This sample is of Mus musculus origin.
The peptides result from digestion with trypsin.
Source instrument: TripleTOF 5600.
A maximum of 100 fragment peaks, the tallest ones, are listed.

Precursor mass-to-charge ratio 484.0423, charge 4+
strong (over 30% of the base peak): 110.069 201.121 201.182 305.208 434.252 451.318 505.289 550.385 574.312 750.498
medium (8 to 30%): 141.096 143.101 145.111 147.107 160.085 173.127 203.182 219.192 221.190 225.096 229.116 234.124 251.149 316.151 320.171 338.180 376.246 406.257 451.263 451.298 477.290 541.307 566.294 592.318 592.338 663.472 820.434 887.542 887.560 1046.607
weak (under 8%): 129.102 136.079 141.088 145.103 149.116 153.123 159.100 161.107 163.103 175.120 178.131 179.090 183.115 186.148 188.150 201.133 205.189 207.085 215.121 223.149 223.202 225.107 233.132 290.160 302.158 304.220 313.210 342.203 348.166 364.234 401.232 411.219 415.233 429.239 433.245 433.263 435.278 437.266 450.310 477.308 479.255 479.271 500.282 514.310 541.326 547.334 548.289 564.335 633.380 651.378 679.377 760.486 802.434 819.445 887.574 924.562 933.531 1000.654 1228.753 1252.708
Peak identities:
451.318,y1 +K[+304.2054]
550.385,y2 +V
663.472,y3 +I
750.498,y4 +S
887.560,y5 +H
1000.654,y6 +L
1228.753,y8 +DI
434.252,b1 +[+304.2054]-E
505.289,b2 +A
592.318,b3 +S
820.434,b5 +ID
933.531,b6 +I
1046.607,b7 +L
592.338,b8++ +H
435.278,y5-H2O++
574.312,b3-H2O
802.434,b5-H2O
1252.708,b9-H2O
406.257,a1
477.290,a2
564.335,a3
225.096,HS internal
229.116,ID internal
251.149,LH internal
316.151,SID internal
320.171,LHS-H2O internal
338.180,LHS internal
342.203,IDI internal
364.234,ILH internal
451.263,ILHS internal
110.069,Imm-H
Possible sequences: {"[+304.2054]-EASIDILHSIVK[+304.2054]": "secure, 99%"}
Mods: an iTRAQ 8-plex tag on the N-terminus and an iTRAQ 8-plex tag on K12
Molecular formula: C73[13C]14H149N21[15N]2O25
From protein: 26S proteasome non-ATPase regulatory subunit 11 (Psmd11, Q8BG32)
Position in protein: 21-32
Observed mass: 1932.140 Da
Order not fixed by the main ion series: none